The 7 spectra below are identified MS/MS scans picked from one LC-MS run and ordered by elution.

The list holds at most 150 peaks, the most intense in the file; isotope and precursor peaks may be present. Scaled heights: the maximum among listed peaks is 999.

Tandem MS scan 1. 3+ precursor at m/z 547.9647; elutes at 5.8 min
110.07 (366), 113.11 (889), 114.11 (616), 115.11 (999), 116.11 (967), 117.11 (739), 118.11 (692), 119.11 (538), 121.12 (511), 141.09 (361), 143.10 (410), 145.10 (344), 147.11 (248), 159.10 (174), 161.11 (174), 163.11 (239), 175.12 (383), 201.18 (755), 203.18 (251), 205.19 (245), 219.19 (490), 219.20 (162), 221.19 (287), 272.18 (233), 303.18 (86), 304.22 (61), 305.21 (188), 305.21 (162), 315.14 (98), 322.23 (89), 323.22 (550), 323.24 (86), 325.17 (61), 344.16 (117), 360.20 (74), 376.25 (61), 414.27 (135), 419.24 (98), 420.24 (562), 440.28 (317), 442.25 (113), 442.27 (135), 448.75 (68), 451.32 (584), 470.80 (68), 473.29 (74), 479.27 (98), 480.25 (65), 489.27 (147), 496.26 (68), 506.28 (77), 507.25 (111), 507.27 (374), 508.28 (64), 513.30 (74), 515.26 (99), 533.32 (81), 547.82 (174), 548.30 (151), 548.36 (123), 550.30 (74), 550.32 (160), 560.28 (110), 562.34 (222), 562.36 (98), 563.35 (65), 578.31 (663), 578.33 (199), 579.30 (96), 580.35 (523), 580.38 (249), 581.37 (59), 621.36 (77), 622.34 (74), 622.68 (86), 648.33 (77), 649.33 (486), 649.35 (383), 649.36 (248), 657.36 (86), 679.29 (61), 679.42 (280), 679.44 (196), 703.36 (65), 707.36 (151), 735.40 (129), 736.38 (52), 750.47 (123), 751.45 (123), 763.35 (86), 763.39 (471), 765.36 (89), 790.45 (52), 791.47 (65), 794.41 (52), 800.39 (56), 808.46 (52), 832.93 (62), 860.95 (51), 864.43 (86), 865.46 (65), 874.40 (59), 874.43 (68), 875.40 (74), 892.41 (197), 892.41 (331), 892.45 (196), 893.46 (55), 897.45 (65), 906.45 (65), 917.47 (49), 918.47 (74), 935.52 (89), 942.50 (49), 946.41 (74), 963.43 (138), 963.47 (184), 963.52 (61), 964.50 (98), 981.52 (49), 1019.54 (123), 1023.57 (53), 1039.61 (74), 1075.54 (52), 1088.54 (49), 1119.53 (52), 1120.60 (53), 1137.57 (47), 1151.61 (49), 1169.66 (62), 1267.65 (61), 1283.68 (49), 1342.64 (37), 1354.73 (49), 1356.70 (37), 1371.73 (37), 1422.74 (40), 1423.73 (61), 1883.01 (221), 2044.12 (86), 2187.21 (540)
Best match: [iTRAQ8plex]-DSAANEAVEK[iTRAQ8plex] [firm, 99%]
Formula: C55[13C]14H116N18[15N]2O25
Matched intensity: 42%
Neutral mass: 1640.872 Da
Peak identities:
113.11 → tag reporter
114.11 → tag reporter
115.11 → tag reporter
116.11 → tag reporter
117.11 → tag reporter
118.11 → tag reporter
119.11 → tag reporter
121.12 → tag reporter
305.21 → intact tag
420.24 → b1
451.32 → y1
489.27 → b2-H2O
507.27 → b2
508.28 → b2 isotope
550.32 → a3
562.36 → y2-H2O
563.35 → y2-NH3
578.31 → b3
580.35 → y2
649.35 → b4
679.44 → y3
735.40 → a5
750.47 → y4
763.39 → b5
874.43 → b6-H2O
875.40 → b6-NH3
892.45 → b6
893.46 → b6 isotope
963.47 → b7

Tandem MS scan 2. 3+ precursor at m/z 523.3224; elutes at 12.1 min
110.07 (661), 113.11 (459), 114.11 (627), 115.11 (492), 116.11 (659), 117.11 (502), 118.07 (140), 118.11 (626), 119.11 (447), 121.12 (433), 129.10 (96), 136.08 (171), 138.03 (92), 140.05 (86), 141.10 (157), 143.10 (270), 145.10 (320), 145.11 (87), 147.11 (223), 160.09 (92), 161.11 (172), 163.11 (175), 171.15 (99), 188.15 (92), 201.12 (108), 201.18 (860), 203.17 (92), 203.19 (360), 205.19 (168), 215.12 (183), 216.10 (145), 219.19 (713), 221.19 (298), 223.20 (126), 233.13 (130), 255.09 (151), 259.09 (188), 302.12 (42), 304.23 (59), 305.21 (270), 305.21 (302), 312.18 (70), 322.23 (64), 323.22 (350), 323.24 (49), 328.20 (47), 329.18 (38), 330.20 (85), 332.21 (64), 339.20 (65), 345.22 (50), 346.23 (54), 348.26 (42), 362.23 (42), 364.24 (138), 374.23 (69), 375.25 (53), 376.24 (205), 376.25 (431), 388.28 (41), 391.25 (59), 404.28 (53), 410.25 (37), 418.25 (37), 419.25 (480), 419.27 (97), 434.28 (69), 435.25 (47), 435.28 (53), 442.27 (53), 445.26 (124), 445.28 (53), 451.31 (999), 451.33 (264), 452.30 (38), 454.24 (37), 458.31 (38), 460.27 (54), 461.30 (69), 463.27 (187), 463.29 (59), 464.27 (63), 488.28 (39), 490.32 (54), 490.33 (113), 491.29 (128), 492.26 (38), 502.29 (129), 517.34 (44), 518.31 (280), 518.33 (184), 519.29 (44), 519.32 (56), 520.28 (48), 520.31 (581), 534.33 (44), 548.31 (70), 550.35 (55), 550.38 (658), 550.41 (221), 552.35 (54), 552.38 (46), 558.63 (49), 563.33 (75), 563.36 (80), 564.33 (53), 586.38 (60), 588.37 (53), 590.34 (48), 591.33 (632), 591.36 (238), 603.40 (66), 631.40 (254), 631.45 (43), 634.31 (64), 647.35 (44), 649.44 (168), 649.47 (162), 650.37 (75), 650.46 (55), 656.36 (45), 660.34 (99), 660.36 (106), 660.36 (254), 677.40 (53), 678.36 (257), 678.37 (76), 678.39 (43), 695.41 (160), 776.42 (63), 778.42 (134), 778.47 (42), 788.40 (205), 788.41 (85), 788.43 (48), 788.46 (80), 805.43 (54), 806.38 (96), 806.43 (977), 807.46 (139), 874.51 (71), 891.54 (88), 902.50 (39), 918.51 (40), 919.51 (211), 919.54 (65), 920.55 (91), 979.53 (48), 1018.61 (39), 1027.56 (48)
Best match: [iTRAQ8plex]-ASGASQLVVK[iTRAQ8plex] [firm, 99%]
Formula: C55[13C]14H122N18[15N]2O20
Matched intensity: 41%
Neutral mass: 1566.945 Da
Peak identities:
113.11 → tag reporter
114.11 → tag reporter
115.11 → tag reporter
116.11 → tag reporter
117.11 → tag reporter
118.11 → tag reporter
119.11 → tag reporter
121.12 → tag reporter
216.10 → int SGA
305.21 → intact tag
329.18 → int SQL
348.26 → a1
376.25 → b1
435.28 → a2
451.31 → y1
463.27 → b2
502.29 → b3-H2O
520.31 → b3
550.38 → y2
591.33 → b4
649.44 → y3
650.37 → a5
660.36 → b5-H2O
678.37 → b5
788.41 → b6-H2O
806.43 → b6
902.50 → b7-NH3
919.51 → b7

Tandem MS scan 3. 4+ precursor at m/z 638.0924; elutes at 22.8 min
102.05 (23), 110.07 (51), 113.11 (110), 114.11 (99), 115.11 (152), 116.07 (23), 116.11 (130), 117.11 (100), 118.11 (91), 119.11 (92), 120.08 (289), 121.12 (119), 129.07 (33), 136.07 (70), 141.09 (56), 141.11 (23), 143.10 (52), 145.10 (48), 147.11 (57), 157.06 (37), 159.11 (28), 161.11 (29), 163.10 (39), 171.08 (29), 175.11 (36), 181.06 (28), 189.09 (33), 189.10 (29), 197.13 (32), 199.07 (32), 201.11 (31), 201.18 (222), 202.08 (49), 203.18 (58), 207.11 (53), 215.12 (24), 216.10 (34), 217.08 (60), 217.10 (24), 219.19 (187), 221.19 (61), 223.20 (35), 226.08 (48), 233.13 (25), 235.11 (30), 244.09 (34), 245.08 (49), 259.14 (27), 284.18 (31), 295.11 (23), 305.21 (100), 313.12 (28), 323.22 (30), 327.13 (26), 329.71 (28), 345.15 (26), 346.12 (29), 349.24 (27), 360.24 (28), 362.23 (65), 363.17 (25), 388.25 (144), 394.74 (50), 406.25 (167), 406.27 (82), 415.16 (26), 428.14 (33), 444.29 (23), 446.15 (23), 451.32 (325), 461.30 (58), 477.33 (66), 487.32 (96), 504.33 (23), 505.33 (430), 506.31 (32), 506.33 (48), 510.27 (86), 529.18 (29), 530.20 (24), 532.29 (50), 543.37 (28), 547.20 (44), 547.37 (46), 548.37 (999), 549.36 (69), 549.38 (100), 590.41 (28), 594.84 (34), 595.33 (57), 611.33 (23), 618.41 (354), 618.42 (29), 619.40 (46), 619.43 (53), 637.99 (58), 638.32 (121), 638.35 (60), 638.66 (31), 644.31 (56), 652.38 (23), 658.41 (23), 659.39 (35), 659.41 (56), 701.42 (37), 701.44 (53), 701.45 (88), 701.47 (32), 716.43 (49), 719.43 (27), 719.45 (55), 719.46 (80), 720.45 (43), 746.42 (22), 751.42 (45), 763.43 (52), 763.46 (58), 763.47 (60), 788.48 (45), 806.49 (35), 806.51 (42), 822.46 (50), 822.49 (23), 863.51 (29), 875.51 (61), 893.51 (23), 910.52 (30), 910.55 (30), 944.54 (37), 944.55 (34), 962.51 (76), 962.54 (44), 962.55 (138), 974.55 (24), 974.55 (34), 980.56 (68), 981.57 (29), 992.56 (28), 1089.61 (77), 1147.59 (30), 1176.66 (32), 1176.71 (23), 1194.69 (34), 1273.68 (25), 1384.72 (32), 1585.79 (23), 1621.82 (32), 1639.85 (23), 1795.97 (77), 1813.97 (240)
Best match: [iTRAQ8plex]-TVLTSSSLTDENSFSQPK[iTRAQ8plex] [firm, 99%]
Formula: C96[13C]14H181N27[15N]2O39
Matched intensity: 47%
Neutral mass: 2548.340 Da
Peak identities:
102.05 → imm E
113.11 → tag reporter
114.11 → tag reporter
115.11 → tag reporter
116.11 → tag reporter
117.11 → tag reporter
118.11 → tag reporter
119.11 → tag reporter
121.12 → tag reporter
199.07 → int TD-H2O
202.08 → int NS
207.11 → int SF-CO
216.10 → int SQ
217.08 → int TD
217.10 → int SF-H2O
226.08 → int EN-H2O
235.11 → int SF
244.09 → int EN
346.12 → int TDE
363.17 → int FSQ
406.25 → b1
446.15 → int DENS
451.32 → y1
477.33 → a2
487.32 → b2-H2O
505.33 → b2
506.33 → b2 isotope
548.37 → y2
590.41 → a3
618.41 → b3
658.41 → y3-H2O
659.39 → y3-NH3
701.45 → b4-H2O
719.46 → b4
746.42 → y4-NH3
763.46 → y4
788.48 → b5-H2O
806.49 → b5
875.51 → b6-H2O
893.51 → b6
910.52 → y5
962.54 → b7-H2O
980.56 → b7
981.57 → b7 isotope
1176.66 → b9-H2O
1194.69 → b9
1621.82 → b13-H2O
1639.85 → b13

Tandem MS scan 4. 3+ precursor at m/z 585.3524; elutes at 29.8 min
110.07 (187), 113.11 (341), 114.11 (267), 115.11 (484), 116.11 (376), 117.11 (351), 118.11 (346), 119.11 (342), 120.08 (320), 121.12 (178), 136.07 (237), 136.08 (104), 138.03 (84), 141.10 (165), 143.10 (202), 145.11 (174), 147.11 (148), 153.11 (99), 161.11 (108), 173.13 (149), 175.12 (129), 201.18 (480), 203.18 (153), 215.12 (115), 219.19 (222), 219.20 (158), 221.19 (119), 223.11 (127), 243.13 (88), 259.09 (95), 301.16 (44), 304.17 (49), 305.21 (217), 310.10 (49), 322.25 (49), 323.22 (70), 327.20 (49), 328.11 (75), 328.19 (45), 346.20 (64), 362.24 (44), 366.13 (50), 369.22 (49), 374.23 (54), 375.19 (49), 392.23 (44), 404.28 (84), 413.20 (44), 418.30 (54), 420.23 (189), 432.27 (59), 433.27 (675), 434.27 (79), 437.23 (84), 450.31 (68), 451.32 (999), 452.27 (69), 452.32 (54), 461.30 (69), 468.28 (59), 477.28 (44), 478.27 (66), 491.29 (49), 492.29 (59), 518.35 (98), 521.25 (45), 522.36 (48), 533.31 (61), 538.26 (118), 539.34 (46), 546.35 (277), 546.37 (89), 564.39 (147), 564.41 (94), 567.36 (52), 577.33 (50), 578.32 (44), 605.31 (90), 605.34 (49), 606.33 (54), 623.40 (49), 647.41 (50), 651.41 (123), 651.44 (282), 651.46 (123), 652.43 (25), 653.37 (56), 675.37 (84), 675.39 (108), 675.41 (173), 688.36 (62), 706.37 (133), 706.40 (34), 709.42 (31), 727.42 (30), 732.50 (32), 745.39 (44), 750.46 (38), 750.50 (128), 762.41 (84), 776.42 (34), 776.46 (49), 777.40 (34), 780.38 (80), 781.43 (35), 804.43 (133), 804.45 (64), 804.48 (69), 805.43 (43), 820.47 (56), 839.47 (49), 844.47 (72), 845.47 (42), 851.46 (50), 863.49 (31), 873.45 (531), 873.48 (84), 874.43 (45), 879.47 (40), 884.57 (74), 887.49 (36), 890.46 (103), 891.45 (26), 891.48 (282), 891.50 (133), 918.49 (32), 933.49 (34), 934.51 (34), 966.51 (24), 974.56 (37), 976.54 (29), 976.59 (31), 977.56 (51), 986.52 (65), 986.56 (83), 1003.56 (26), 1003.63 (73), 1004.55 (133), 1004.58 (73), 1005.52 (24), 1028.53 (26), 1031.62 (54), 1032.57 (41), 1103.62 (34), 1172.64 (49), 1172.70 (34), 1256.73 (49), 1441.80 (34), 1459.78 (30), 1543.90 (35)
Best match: [iTRAQ8plex]-QIEESLVSLK[iTRAQ8plex] [firm, 99%]
Formula: C64[13C]14H136N18[15N]2O24
Matched intensity: 42%
Neutral mass: 1753.035 Da
Peak identities:
113.11 → tag reporter
114.11 → tag reporter
115.11 → tag reporter
116.11 → tag reporter
117.11 → tag reporter
118.11 → tag reporter
119.11 → tag reporter
121.12 → tag reporter
305.21 → intact tag
433.27 → b1
451.32 → y1
452.32 → y1 isotope
518.35 → a2
546.35 → b2
564.41 → y2
647.41 → a3
651.44 → y3
675.39 → b3
732.50 → y4-H2O
750.50 → y4
804.45 → b4
873.45 → b5-H2O
874.43 → b5-NH3
891.48 → b5
986.56 → b6-H2O
1004.55 → b6
1103.62 → b7
1172.64 → b8-H2O

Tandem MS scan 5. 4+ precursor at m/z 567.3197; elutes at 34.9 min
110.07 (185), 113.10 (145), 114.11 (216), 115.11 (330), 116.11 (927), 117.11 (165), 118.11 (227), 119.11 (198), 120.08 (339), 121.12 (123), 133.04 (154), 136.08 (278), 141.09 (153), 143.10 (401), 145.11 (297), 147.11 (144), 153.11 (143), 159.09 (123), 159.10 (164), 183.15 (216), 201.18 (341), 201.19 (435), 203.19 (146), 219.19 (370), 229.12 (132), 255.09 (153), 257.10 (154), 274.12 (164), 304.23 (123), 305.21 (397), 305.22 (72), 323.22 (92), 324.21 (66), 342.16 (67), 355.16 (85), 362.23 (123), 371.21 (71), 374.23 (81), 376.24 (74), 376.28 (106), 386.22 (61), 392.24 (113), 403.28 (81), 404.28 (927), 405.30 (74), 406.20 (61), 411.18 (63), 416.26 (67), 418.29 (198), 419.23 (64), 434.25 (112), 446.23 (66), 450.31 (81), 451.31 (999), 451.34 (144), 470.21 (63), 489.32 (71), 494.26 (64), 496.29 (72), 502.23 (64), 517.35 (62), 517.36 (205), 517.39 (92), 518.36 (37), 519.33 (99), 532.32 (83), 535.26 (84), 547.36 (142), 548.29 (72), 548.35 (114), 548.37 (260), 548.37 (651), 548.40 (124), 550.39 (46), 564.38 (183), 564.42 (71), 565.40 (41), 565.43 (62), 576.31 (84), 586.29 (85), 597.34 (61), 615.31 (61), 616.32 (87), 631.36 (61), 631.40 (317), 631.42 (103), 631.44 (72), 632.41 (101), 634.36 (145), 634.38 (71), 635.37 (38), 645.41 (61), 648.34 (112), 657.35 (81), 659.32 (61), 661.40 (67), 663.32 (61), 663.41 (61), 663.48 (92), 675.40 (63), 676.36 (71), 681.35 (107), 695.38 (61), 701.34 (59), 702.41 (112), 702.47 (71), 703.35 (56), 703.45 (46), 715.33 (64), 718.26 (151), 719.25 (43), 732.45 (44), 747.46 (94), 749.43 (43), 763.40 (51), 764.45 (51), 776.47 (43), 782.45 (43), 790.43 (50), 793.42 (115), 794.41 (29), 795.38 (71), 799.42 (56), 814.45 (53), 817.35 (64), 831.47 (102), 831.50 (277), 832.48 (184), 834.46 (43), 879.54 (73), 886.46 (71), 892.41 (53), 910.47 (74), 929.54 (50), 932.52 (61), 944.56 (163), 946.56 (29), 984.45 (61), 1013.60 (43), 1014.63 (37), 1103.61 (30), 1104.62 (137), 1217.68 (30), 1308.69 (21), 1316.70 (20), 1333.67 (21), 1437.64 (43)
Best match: [iTRAQ8plex]-VINAELC[Carbamidomethyl]LDGTLDPK[iTRAQ8plex] [firm, 99%]
Formula: C85[13C]14H168N24[15N]2O31S
Matched intensity: 30%
Neutral mass: 2265.250 Da
Peak identities:
113.10 → tag reporter
114.11 → tag reporter
115.11 → tag reporter
116.11 → tag reporter
117.11 → tag reporter
118.11 → tag reporter
119.11 → tag reporter
121.12 → tag reporter
376.28 → a1
404.28 → b1
451.31 → y1
517.36 → b2
518.36 → b2 isotope
548.37 → y2
631.42 → b3
663.41 → y3
776.47 → y4
814.45 → b5-NH3
944.56 → b6
1104.62 → b7
1217.68 → b8

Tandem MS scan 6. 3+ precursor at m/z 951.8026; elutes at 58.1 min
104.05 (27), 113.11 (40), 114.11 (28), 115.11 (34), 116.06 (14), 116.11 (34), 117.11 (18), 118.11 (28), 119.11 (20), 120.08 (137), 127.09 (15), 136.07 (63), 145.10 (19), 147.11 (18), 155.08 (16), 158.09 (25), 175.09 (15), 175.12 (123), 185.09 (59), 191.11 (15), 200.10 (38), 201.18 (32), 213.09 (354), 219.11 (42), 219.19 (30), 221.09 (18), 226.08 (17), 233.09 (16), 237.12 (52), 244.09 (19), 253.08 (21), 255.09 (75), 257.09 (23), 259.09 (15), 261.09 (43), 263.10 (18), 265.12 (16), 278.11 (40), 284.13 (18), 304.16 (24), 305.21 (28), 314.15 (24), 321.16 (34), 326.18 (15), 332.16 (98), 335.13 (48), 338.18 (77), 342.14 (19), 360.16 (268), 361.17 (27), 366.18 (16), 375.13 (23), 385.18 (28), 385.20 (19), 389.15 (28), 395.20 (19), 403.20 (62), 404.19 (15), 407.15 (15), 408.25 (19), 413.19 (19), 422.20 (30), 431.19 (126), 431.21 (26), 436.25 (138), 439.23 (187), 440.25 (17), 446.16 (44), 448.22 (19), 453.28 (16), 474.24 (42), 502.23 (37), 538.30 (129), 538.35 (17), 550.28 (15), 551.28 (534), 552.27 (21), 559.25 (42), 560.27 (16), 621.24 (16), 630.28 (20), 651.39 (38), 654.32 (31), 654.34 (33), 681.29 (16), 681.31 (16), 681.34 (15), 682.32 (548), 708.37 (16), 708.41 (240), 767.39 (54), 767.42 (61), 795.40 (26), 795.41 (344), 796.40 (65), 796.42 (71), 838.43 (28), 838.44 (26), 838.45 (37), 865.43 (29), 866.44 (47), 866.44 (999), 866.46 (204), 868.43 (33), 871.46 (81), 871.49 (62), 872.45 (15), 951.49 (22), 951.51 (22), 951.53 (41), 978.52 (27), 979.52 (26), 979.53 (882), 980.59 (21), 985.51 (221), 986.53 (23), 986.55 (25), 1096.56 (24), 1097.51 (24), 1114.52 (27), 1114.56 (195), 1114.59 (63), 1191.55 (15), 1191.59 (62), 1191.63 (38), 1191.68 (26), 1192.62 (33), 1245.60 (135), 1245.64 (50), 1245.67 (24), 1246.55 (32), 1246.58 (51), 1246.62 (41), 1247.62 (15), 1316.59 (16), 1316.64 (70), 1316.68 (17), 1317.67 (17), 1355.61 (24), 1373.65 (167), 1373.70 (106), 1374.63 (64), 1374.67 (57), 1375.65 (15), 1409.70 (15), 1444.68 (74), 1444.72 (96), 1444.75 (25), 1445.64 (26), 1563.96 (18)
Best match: [iTRAQ8plex]-MDMIAIPDFAAGAMENYGLVTYR [firm, 99%]
Formula: C120[13C]7H197N30[15N]O37S3
Matched intensity: 70%
Neutral mass: 2852.386 Da
Peak identities:
104.05 → imm M
113.11 → tag reporter
114.11 → tag reporter
115.11 → tag reporter
116.11 → tag reporter
117.11 → tag reporter
118.11 → tag reporter
119.11 → tag reporter
136.07 → imm Y
158.09 → y1-NH3
175.12 → y1
185.09 → int PD-CO
200.10 → int AAG
213.09 → int PD
219.11 → int FA
221.09 → int YG
226.08 → int EN-H2O
237.12 → int TY-CO
244.09 → int EN
261.09 → int ME
263.10 → int DF
265.12 → int TY
278.11 → int NY
321.16 → y2-NH3
335.13 → int NYG
338.18 → y2
360.16 → int PDF
375.13 → int MEN
389.15 → int GAME
407.15 → int ENY
408.25 → a1
422.20 → y3-NH3
431.19 → int PDFA
436.25 → b1
439.23 → y3
502.23 → int PDFAA
538.30 → y4
551.28 → b2
559.25 → int PDFAAG
651.39 → y5
654.32 → a3
682.32 → b3
708.41 → y6
795.41 → b4
866.44 → b5
871.46 → y7
951.53 → a6
979.53 → b6
985.51 → y8
1096.56 → y9-H2O
1097.51 → y9-NH3
1114.56 → y9
1191.59 → b8
1245.60 → y10
1316.64 → y11
1373.65 → y12
1374.67 → y12 isotope
1409.70 → b10
1444.68 → y13

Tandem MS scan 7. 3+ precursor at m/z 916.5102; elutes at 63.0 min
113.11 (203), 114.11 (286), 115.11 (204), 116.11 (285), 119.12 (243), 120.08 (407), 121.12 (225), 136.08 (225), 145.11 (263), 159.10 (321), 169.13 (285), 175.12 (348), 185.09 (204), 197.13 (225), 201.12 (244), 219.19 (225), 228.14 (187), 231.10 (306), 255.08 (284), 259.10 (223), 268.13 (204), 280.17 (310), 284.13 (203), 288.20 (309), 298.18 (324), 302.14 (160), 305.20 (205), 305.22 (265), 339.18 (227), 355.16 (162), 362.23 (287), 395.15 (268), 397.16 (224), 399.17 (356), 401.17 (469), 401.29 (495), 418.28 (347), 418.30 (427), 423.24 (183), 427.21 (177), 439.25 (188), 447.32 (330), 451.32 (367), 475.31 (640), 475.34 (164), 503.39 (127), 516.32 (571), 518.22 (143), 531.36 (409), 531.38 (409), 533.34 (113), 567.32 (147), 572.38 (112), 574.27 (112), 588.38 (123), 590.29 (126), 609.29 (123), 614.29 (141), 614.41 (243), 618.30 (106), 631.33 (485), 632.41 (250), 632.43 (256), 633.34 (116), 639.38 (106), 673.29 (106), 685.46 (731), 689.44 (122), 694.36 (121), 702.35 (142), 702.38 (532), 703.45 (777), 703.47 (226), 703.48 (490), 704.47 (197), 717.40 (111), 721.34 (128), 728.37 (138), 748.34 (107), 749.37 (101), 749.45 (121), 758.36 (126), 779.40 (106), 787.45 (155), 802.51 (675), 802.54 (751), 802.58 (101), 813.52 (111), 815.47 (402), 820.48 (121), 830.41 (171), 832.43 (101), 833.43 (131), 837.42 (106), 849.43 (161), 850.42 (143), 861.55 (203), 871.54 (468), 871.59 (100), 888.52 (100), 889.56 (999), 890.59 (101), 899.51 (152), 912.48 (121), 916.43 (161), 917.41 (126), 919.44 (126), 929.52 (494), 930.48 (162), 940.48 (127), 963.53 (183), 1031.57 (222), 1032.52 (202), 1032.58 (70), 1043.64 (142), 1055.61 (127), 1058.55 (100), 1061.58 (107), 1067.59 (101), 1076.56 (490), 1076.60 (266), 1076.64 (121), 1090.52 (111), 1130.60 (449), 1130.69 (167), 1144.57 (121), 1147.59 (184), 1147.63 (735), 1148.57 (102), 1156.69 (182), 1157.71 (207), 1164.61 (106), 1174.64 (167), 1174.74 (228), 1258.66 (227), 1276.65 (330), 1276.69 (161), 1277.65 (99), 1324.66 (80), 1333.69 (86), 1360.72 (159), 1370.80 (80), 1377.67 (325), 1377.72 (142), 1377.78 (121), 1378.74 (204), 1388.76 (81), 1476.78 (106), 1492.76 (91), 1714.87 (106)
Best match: [iTRAQ8plex]-LLTAVSPSTPVTEAFNLADDILR [firm, 99%]
Formula: C116[13C]7H203N30[15N]O39
Matched intensity: 37%
Neutral mass: 2746.509 Da
Peak identities:
113.11 → tag reporter
114.11 → tag reporter
115.11 → tag reporter
116.11 → tag reporter
119.12 → tag reporter
175.12 → y1
280.17 → int TPV-H2O
288.20 → y2
298.18 → int TPV
401.29 → y3
418.30 → b1
503.39 → a2
516.32 → y4
531.38 → b2
614.41 → b3-H2O
632.43 → b3
685.46 → b4-H2O
702.38 → y6
703.47 → b4
704.47 → b4 isotope
802.54 → b5
815.47 → y7
871.54 → b6-H2O
889.56 → b6
912.48 → y8-NH3
929.52 → y8
1058.55 → y20++
1076.56 → y9
1130.60 → y10-NH3
1147.63 → y10
1156.69 → b9-H2O
1258.66 → y11-H2O
1276.65 → y11
1277.65 → y11 isotope
1377.72 → y12
1476.78 → y13

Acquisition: In terms of species, the sample is from Arachis hypogaea. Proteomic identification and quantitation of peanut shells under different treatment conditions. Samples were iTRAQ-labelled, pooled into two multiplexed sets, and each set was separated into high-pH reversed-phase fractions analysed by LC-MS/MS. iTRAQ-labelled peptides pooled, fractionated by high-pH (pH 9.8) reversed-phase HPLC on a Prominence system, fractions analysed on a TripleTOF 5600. The protease here was trypsin. Mass spectrometer: TripleTOF 5600.